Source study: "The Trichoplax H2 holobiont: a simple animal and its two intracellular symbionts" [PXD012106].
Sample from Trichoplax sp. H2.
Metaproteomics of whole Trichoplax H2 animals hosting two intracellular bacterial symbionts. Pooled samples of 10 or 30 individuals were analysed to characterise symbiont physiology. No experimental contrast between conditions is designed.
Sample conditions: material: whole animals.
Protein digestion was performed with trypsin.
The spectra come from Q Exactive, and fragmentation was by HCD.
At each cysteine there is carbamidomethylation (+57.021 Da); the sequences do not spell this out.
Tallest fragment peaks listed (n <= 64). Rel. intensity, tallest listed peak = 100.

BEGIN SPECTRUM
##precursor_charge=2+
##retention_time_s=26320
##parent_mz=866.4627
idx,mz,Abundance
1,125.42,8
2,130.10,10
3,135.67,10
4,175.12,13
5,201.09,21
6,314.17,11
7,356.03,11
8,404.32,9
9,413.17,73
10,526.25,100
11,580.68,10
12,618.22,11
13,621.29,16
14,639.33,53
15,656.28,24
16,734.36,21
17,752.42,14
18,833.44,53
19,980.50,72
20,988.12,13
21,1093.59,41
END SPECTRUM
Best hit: VTTPSDPPKGLMSFVR [tentative]
Measured neutral mass: 1730.911 Da
Annotation: 175.12: y1, 639.33: y5, 752.42: y6, 980.50: b10, 1093.59: b11